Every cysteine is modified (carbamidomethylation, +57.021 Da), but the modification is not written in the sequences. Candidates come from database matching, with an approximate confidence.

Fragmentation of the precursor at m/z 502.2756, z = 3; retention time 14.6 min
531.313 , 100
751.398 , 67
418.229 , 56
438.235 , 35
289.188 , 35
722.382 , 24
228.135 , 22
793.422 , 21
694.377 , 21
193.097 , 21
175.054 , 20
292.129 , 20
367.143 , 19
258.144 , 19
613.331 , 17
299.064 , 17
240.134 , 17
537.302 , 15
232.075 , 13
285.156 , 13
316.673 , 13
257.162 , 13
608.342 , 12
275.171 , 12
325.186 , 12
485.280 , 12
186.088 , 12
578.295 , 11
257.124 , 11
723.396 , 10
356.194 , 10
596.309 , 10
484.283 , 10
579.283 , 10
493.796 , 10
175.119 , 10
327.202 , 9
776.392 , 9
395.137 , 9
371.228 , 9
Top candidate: EKLNQVANAVYQK (0.99)
Precursor mass error: +0.3 ppm
Intensity explained: 33%
Bonds covered: 10 of 12
Fragment annotation:
| m/z | ion |
|---|---|
| 275.17 | y2 |
| 438.24 | y3 |
| 537.30 | y4 |
| 608.34 | y5 |
| 722.38 | y6 |
| 793.42 | y7 |
| 258.14 | b2 |
| 371.23 | b3 |
| 485.28 | b4 |
| 613.33 | b5 |
| 257.16 | y2-18 |
| 776.39 | y7-17 |
| 240.13 | b2-18 |
| 596.31 | b5-17 |
| 257.12 | ANA internal |
| 285.16 | VAN internal |
| 356.19 | LNQ internal |

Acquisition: Sample species: Mustela nigripes. Semen pellets lysed in RIPA buffer with protease/phosphatase inhibitors; S-Trap tryptic digestion; C18 nanoLC (60 min) on Orbitrap Exploris 480, data-dependent top-30 HCD acquisition; label-free quantification with MSFragger/IonQuant. Sample conditions: material: semen (pooled by diet group); method: C18 nanoLC 60 min, Orbitrap Exploris 480, data-dependent acquisition. The enzyme used for digestion was trypsin.